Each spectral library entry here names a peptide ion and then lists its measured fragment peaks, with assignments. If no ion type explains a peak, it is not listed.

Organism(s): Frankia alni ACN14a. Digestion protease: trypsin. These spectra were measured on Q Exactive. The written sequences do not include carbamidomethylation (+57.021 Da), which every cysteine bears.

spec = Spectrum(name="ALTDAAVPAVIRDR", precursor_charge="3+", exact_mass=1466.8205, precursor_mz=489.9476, data=[(112.087, 3, "imm. R-NH3"), (157.110, 3, "y1-H2O"), (157.134, 100, "a2"), (158.092, 7, "y1-NH3"), (175.119, 66, "y1"), (185.129, 44, "b2"), (242.151, 5, "int. AAV"), (258.108, 17, "int. DAA"), (268.165, 3, "b3-H2O"), (286.176, 8, "b3"), (288.119, 20, "int. TDA"), (359.156, 20, "int. TDAA"), (405.235, 7, "y7-NH3^2+"), (413.749, 64, "y7^2+"), (463.283, 21, "y8^2+"), (498.801, 29, "y9^2+"), (534.320, 73, "y10^2+"), (543.275, 8, "b6"), (591.832, 37, "y11^2+"), (633.349, 5, "y12-H2O^2+"), (652.380, 13, "int. PAVIRD"), (808.482, 13, "y7-H2O"), (809.469, 24, "y7-NH3"), (826.487, 28, "y7")])
Confidence in the match: 0.99